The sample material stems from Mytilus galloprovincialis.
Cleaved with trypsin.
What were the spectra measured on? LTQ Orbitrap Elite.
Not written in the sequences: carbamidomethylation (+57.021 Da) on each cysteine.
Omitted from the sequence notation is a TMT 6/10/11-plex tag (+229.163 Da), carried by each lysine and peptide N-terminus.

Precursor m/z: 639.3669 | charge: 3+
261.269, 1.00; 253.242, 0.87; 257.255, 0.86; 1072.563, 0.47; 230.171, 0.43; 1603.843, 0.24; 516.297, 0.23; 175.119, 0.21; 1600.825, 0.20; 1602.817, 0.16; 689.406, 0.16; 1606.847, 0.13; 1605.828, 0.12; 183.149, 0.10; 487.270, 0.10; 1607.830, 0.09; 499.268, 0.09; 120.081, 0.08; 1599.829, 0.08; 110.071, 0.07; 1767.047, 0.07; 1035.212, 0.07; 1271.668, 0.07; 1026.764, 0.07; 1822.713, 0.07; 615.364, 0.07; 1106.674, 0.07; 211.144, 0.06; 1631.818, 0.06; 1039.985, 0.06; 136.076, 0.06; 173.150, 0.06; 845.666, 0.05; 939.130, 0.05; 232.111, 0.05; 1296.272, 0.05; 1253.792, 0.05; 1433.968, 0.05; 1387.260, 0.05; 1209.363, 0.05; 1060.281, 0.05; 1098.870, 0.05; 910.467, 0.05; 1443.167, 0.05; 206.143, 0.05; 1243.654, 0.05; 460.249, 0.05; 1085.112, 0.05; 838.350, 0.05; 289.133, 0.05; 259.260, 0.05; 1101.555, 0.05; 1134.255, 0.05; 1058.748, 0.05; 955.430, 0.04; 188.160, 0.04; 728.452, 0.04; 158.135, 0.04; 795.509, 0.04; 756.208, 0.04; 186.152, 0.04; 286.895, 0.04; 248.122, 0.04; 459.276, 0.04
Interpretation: GAEKPSCLVPLMR, probability 99%
Elemental formula: C78[13C]8H148N20[15N]2O22S2; Monoisotopic mass: 1915.0789 Da; Explained intensity: 22%; Bonds covered: 6 of 12; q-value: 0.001
Matched peaks: 175.119 (y1) | 516.297 (y4) | 615.364 (y5) | 728.452 (y6) | 1072.563 (y9) | 487.270 (b3) | 289.133 (y2-NH3) | 499.268 (y4-NH3) | 459.276 (a3) | 230.171 (tag ion)